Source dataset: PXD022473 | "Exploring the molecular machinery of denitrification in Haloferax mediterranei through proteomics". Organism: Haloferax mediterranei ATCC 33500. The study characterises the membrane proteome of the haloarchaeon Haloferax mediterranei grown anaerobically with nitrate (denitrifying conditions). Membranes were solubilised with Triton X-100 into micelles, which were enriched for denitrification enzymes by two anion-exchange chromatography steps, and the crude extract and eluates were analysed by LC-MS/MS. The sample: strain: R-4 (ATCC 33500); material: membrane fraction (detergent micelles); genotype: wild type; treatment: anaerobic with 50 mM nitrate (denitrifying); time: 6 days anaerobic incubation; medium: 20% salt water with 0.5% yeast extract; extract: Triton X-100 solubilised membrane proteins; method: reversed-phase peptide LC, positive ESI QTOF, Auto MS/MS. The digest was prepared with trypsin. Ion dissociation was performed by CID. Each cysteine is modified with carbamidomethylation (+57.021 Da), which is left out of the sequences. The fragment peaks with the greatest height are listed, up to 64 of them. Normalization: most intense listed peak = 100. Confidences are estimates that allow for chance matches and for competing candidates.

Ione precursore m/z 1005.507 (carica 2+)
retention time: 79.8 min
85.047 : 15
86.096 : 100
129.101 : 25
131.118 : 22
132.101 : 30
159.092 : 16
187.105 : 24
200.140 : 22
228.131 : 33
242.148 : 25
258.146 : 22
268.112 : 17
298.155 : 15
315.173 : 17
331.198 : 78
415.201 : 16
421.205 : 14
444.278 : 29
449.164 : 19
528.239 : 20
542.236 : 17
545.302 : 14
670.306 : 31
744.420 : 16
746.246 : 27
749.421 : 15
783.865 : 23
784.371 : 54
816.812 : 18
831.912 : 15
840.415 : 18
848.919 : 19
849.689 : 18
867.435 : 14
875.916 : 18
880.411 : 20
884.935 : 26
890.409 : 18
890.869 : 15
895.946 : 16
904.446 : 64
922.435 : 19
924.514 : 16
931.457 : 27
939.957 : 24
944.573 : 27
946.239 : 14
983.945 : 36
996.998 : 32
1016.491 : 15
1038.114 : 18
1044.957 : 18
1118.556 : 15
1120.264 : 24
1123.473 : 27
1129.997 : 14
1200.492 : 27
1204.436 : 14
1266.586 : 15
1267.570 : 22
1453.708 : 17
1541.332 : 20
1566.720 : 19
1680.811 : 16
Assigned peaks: y(1) = 132.10; y(3) = 331.20; y(4) = 444.28; y(7) = 744.42; y(17)²⁺ = 884.94; b(2) = 242.15; b(8) = 880.41; b(12) = 1266.59; b(15) = 1566.72; b(15)²⁺ = 783.87; b(16)²⁺ = 840.42; b(17)²⁺ = 904.45; b(18)²⁺ = 939.96; p-NH3²⁺ = 997.00; L/I immonium = 86.10
Possible sequences:
- IQTDADVHGDTISVNLQAL - 0.60